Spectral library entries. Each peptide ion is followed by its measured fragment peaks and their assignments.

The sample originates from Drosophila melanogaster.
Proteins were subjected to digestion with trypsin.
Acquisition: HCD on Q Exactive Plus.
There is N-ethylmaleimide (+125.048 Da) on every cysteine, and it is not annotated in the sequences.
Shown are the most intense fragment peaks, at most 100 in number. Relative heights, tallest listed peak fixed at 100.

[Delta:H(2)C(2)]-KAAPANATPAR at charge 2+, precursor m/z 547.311
82.58 4
84.05 4
84.08 24 K-NH3 immonium
86.10 12
88.09 4
92.93 4
97.17 13
98.66 3
101.07 4
102.06 7
110.10 8
112.44 3
115.09 5 internal-AA-CO
120.08 8
123.31 4
127.12 18 a1
129.10 19
143.08 6 internal-AA
147.11 10
155.12 24 b1
169.10 5 internal-AP
173.09 6 internal-AT
173.13 4
175.12 20 y1
175.13 3
181.13 4
191.12 5
201.09 5
209.13 6 b2-NH3
214.12 5
219.11 6
226.16 13 b2
226.34 4
233.76 3
238.17 4
276.17 4
285.16 4
286.16 5
297.19 15 b3
343.21 8 y3
387.84 4
399.22 11 y8 2+
404.23 5
434.74 6 y9 2+
445.85 4
455.24 4
482.27 6
484.33 16
505.77 8
516.79 6
525.76 10
530.27 4
537.77 6
538.30 6 prec-H2O 2+
538.76 4
538.80 100 prec-NH3 2+
694.37 7
785.66 4
797.43 44 y8
807.45 5
849.18 5
868.46 26 y9
939.50 16 y10
Assignment confidence: highly likely

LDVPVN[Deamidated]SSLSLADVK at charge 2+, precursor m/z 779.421
110.07 7
114.95 4
120.08 15
129.10 15 y1-H2O
130.07 3
130.09 4 y1-NH3
136.08 11
136.74 3
143.12 4
147.11 9 y1
157.10 2
159.09 4
169.10 4
169.13 44 internal-VP-CO
175.12 12
183.15 4
185.17 11
197.13 32 internal-VP
198.09 2
200.14 3
201.12 5 a2
211.14 2
213.16 8
215.14 2
216.10 4
226.12 2
226.16 5
228.13 4
229.12 33 b2
230.08 21
237.12 4
237.13 3
244.17 6
246.18 17 y2
254.15 6
263.10 2
265.12 2
282.18 3
288.20 5
300.19 2 a3
312.16 11 internal-DVP
326.17 3
328.19 7 b3
340.15 2
350.14 3
361.21 3 y3
369.23 4
376.19 2
399.19 4 internal-PVN[Deamidated]S
425.24 6 b4
432.25 4 y4
443.23 3
449.23 3
456.26 2
490.23 3
567.31 3 y11 2+
598.37 3
606.83 5 y12-H2O 2+
607.83 11
615.83 100 y12 2+
621.30 2
632.36 6 y6
660.33 5
664.37 2
665.37 15 y13 2+
674.34 2
690.38 3
713.39 2
732.40 2
757.37 2
761.42 5
789.36 28
797.39 2
832.48 7 y8
847.43 3
858.41 3
887.42 2
888.43 4
919.51 13 y9
930.94 2
931.44 3
931.52 7
933.49 3
971.50 5
985.49 12
988.45 3
1002.56 12
1016.52 2 y10-H2O
1017.53 2 y10-H2O 13C
1034.54 64 y10
1061.99 2
1084.55 4
1115.64 2
1133.60 19 y11
1212.65 2 y12-H2O
1214.66 9
1229.70 3
1230.66 48 y12
1302.62 5
1577.72 3
Assignment confidence: almost certain

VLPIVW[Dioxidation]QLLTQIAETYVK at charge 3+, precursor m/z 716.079
153.09 3
157.13 3
169.09 3
174.06 3
183.15 27 internal-LP-CO
185.16 63 a2
195.08 3
197.13 7 internal-LT-H2O
199.13 5
199.14 4
199.18 3 internal-LL-CO
211.14 23 internal-LP
212.10 4 internal-TQ-H2O
213.16 33 b2
214.15 4 internal-QL-CO
215.14 3 internal-LT
224.20 4
225.20 4
227.14 5
227.18 3 internal-LL
230.11 24 internal-TQ
242.15 4 internal-QL
246.18 10 y2
284.12 5 internal-AET-H2O
302.13 4 internal-AET
310.21 21 b3
318.14 5 internal-VW[Dioxidation]
328.67 9
343.20 6 internal-LTQ
347.13 10 internal-W[Dioxidation]Q
371.22 3
385.22 9
409.24 11 y3
409.28 3
423.30 6 b4
441.76 8
446.20 11 internal-VW[Dioxidation]Q
447.19 4
460.22 9 internal-W[Dioxidation]QL
465.20 3 internal-AETY
467.26 8 y8-H2O 2+
483.28 17
491.79 6
492.28 23 y4-H2O
510.29 21 y4
522.37 7 b5
527.29 3
528.28 15 internal-PIVW[Dioxidation]
545.31 7
547.30 9
556.31 3
559.29 9 internal-IVW[Dioxidation]Q
573.30 5 internal-W[Dioxidation]QLL
612.85 5
628.34 4
633.68 5
639.34 17 y5
639.69 12
640.34 4
648.37 3
656.34 43 internal-PIVW[Dioxidation]Q
672.37 5
710.37 100 y6
740.44 4 b6
741.43 9
751.41 3
752.40 5
755.41 4
769.42 67 internal-PIVW[Dioxidation]QL
773.42 4
823.46 73 y7
844.95 4
853.46 5 y14-H2O 2+
854.52 4
868.49 15 b7
882.51 24
888.44 3
920.56 3
933.50 5 y8-H2O
934.49 12 y8-NH3
951.52 33 y8
958.53 6 y16-H2O 2+
965.55 11
967.54 14 y16 2+
979.52 4
981.58 20 b8
983.56 6
1034.55 5 y9-H2O
1052.56 69 y9
1093.60 6
1094.66 4 b9
1111.61 7
1147.64 5 y10-H2O
1165.65 18 y10
1177.70 3 b10-H2O
1224.70 4
1278.73 7 y11
1406.78 4 y12
1624.86 4 y13
1723.93 4 y14
Assignment confidence: highly likely